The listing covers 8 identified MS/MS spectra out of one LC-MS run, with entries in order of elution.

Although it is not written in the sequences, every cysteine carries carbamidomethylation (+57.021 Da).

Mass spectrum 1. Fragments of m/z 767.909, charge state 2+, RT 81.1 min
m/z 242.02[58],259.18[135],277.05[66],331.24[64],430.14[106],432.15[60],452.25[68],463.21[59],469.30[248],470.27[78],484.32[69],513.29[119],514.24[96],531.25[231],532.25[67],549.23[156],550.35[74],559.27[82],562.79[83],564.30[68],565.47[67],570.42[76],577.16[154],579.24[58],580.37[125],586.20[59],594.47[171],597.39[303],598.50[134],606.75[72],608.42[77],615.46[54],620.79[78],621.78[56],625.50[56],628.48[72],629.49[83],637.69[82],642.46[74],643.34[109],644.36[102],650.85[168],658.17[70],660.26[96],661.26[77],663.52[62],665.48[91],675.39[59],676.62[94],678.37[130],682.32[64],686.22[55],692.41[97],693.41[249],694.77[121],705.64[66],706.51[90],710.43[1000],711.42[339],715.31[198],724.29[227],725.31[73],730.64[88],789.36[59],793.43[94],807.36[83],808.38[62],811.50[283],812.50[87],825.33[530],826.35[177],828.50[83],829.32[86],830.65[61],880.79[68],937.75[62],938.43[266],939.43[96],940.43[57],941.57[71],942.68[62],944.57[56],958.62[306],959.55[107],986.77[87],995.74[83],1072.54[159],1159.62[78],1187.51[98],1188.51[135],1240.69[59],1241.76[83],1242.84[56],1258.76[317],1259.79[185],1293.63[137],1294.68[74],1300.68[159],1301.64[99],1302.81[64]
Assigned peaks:
- y2 +EE, 277.05
- y4 +SV, 463.21
- y5 +N, 577.16
- y6 +F, 724.29
- y7 +T, 825.33
- y8 +I, 938.43
- y11 +KNI, 1293.63
- b2 +LQ, 242.02
- b4 +KN, 484.32
- b5 +I, 597.39
- b6 +I, 710.43
- b7 +T, 811.50
- b8 +F, 958.62
- b9 +N, 1072.54
- b10 +S, 1159.62
- b11 +V, 1258.76
- y7-H2O, 807.36
- b5-H2O, 579.24
- b6-H2O, 692.41
- b6-NH3, 693.41
- b7-H2O, 793.43
- b8-NH3, 941.57
- b11-H2O, 1240.69
- b11-NH3, 1241.76
- b5-NH3 or b10++, 580.37
- b5 isotope, 598.50
- b6 isotope, 711.42
- y6 isotope, 725.31
- b7 isotope, 812.50
- y7 isotope, 826.35
- y8 isotope, 939.43
- b8 isotope, 959.55
- b11-NH3 isotope, 1242.84
- b11 isotope, 1259.79
- y11 isotope, 1294.68
Top hit: LQKNIITFNSVEE (prob. 0.99)
PTMs: none
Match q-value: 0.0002

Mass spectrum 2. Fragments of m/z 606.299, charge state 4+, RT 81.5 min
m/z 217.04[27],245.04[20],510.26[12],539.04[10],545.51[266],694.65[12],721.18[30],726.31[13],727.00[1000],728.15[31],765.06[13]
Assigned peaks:
- y4, 510.26
- y19+++, 727.00
- b2 +MI, 245.04
- a2, 217.04
Top hit: MIPSDYSNKFYPVDGVVPKHE (prob. 0.90)
PTMs: none
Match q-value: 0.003

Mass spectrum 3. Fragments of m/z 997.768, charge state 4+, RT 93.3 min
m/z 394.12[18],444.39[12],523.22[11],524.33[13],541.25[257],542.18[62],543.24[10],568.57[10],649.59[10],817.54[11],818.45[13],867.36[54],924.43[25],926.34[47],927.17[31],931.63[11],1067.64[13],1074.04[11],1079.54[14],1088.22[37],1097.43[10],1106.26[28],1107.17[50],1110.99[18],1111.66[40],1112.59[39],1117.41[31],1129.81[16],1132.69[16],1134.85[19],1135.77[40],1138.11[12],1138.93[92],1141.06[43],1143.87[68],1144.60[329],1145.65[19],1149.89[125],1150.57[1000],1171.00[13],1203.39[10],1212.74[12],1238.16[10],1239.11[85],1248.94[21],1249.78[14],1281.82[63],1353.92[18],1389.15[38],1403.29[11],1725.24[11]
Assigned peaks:
- b21++, 1117.41
- b24++ +GSV, 1239.11
- b27++ +AND, 1389.15
- b27+++, 926.34
- y5 or b5, 541.25
- y34+++ or b34+++, 1149.89
Top hit: RLITGKTDAKSDFSLVNVSVTGSVANDPSVSSTIPPAQE (prob. 0.90)
PTMs: none
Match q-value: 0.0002

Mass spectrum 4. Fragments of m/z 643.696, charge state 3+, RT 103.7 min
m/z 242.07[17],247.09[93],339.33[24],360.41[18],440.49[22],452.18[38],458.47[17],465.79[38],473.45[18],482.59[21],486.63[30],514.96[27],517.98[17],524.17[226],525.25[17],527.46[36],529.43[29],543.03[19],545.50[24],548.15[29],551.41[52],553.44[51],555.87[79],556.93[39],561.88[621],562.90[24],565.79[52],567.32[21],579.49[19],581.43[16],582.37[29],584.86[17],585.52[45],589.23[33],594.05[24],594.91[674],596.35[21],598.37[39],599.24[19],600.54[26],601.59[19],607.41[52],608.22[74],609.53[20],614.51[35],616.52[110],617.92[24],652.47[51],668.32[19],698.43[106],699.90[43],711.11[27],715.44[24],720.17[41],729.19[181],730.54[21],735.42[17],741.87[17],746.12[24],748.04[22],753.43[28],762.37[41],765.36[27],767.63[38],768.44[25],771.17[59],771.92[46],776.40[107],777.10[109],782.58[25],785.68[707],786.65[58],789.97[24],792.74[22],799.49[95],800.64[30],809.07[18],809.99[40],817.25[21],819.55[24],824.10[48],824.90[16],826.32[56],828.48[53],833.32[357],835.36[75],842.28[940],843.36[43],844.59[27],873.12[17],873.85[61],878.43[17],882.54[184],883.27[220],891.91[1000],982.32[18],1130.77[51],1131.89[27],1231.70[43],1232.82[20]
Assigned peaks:
- y2 +VE, 247.09
- y6, 698.43
- y7 +T, 799.49
- y13++, 699.90
- b7, 730.54
- b9++ +SL, 465.79
- b11 +SL, 1130.77
- b12 +T, 1231.70
- b12++, 616.52
- b14++ +PQ, 729.19
- b15++ +I, 785.68
- b16++ +L, 842.28
- b17++ +V, 891.91
- b15-H2O++, 776.40
- b16-H2O++, 833.32
- b17-H2O++, 882.54
- y7 isotope, 800.64
- b11 isotope, 1131.89
- b12 isotope, 1232.82
Top hit: LQSMAAKSLSLTPQILVE (prob. 0.99)
PTMs: none
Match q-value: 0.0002

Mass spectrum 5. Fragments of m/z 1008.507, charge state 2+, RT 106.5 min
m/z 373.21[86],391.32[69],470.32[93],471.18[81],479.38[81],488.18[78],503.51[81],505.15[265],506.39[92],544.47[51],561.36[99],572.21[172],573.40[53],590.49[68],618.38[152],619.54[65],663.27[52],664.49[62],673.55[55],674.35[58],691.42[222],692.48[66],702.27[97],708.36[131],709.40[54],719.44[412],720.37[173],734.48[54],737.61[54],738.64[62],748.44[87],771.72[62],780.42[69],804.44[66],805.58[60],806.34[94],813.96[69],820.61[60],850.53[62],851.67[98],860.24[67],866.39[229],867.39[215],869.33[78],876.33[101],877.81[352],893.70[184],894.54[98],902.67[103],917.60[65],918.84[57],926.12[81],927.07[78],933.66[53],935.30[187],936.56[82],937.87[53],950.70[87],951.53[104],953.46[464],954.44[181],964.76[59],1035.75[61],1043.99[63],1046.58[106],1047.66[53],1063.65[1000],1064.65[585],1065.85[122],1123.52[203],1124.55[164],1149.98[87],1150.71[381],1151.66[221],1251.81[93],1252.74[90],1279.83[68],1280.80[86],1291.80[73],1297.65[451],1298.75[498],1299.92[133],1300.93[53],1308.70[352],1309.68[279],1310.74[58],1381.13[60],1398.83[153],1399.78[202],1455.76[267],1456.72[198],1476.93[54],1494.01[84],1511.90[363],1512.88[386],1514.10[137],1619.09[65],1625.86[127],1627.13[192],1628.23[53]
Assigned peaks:
- y3 +QDE, 391.32
- y4 +N, 505.15
- y5 +L, 618.38
- y6 +T, 719.44
- y7 +F, 866.39
- y8 +S, 953.46
- y10 +GL, 1123.52
- y11 +K, 1251.81
- y12 +G, 1308.70
- y13 +F, 1455.76
- y16++ +ANY, 902.67
- b5, 561.36
- b6 +F, 708.36
- b10, 1063.65
- b11 +S, 1150.71
- b12 +F, 1297.65
- b13 +T, 1398.83
- b14 +L, 1511.90
- b15 +N, 1625.86
- b16++ +Q, 877.81
- y3-H2O, 373.21
- y4-NH3, 488.18
- y6-NH3, 702.27
- b5-NH3, 544.47
- b6-NH3, 691.42
- b7-NH3, 748.44
- b9-NH3, 933.66
- b10-NH3, 1046.58
- b12-H2O, 1279.83
- b12-NH3, 1280.80
- y16-H2O++ or b8, 893.70
- y5 isotope, 619.54
- b6-NH3 isotope, 692.48
- b6 isotope, 709.40
- y6 isotope, 720.37
- y8 isotope, 954.44
- b10-NH3 isotope, 1047.66
- b10 isotope, 1064.65
- y10 isotope, 1124.55
- b11 isotope, 1151.66
- y11 isotope, 1252.74
- y12 isotope, 1309.68
- y13 isotope, 1456.72
- b14 isotope, 1512.88
Top hit: VIANYFGKGLSFTLNQDE (prob. 0.99)
PTMs: none
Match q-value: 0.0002

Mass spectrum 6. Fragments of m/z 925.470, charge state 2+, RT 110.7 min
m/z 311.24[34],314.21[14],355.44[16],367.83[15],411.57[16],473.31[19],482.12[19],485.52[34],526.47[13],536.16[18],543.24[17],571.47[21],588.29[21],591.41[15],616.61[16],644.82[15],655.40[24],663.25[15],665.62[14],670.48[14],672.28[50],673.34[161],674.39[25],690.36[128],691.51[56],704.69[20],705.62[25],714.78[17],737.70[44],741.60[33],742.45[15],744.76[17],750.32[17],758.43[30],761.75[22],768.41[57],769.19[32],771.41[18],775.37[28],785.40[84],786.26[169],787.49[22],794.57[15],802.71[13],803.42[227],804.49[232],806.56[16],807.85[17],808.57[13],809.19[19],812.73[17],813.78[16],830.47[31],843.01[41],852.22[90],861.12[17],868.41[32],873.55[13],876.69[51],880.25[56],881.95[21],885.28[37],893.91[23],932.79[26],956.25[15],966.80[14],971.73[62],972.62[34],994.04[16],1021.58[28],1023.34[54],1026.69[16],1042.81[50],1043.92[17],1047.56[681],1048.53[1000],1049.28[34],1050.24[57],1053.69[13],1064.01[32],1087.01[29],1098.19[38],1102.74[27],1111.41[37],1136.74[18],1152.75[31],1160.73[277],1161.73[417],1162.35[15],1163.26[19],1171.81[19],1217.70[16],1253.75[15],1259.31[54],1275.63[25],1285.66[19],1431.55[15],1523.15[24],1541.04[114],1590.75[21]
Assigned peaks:
- y2 +YE, 311.24
- y10, 1047.56
- y11 +I, 1160.73
- b6, 690.36
- b7 +I, 803.42
- b9 +PA, 971.73
- b6-H2O, 672.28
- b6-NH3, 673.34
- b7-H2O, 785.40
- b7-NH3, 786.26
- b11-H2O, 1152.75
- a7, 775.37
- b6-NH3 isotope, 674.39
- b6 isotope, 691.51
- b9 isotope, 972.62
Top hit: FINDTVIPAAQANAIYE (prob. 0.90)
PTMs: none
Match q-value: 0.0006

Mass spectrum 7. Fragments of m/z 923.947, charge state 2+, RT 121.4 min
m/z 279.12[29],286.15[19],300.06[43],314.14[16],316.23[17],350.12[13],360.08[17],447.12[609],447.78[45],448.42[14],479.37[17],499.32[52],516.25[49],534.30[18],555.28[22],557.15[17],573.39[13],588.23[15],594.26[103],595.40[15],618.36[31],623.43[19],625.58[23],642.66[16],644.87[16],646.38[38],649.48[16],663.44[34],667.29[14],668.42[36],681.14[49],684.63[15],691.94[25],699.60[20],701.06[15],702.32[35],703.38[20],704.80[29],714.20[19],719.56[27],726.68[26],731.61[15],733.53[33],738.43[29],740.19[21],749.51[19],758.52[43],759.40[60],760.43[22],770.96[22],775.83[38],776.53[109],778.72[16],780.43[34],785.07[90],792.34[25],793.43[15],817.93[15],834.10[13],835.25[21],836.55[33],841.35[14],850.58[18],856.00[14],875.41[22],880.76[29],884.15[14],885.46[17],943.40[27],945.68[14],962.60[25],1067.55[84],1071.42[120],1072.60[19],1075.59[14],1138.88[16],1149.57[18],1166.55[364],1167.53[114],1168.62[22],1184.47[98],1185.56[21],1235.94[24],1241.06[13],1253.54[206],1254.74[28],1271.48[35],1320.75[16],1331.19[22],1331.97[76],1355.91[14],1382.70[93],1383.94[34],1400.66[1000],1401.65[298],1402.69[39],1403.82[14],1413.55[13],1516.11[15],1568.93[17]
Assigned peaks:
- y2 +ME, 279.12
- y4 +PA, 447.12
- y5 +F, 594.26
- y6 +S, 681.14
- y7 +V, 780.43
- y8 +Y, 943.40
- y9 +K, 1071.42
- y10 +L, 1184.47
- b5, 516.25
- b7 +FL, 776.53
- b9 +KY, 1067.55
- b10 +V, 1166.55
- b11 +S, 1253.54
- b12 +F, 1400.66
- b14++ +PA, 785.07
- b5-NH3, 499.32
- b6-NH3, 646.38
- b7-NH3, 759.40
- b12-H2O, 1382.70
- y5 isotope, 595.40
- b7-NH3 isotope, 760.43
- y9 isotope, 1072.60
- b10 isotope, 1167.53
- y10 isotope, 1185.56
- b12 isotope, 1401.65
Top hit: NGCLAFLKYVSFPAME (prob. 0.99)
PTMs: only the fixed ones
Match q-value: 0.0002

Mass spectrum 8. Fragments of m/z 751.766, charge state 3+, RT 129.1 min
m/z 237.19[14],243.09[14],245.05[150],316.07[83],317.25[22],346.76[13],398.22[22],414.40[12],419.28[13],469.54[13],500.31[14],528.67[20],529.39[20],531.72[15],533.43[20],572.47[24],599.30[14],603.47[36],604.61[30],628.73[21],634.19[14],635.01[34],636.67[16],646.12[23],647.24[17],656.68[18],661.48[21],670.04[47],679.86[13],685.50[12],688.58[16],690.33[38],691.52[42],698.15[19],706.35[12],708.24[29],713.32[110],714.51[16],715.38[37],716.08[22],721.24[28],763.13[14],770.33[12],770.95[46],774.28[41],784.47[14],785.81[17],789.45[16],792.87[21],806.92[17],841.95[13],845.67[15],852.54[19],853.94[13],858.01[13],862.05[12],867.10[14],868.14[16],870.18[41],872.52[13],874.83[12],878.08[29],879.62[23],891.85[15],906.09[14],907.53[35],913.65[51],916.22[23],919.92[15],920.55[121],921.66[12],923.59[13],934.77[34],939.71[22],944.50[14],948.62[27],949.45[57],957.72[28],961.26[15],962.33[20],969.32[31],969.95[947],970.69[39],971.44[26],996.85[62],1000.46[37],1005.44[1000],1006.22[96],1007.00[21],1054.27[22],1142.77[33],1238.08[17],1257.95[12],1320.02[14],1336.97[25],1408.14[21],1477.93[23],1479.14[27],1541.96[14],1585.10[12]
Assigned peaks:
- y2 +PE, 245.05
- y3 +A, 316.07
- y7, 713.32
- b7, 690.33
- b17++, 770.95
- b21++, 969.95
- b22++ +A, 1005.44
- y7 isotope, 714.51
Top hit: ALAYLASPAVVAASAIAGKIVAPE (prob. 0.99)
PTMs: none
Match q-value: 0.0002

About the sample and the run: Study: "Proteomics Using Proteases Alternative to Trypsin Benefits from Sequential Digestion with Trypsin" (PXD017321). This one is from Schizosaccharomyces pombe OY26. The sample: strain: oy26; material: whole cell lysate; extract: in-gel digest with GluC. Protease used: Glu-C. Acquired on LTQ Orbitrap Elite with CID. MS2 resolution: low (0.5 m/z tolerance).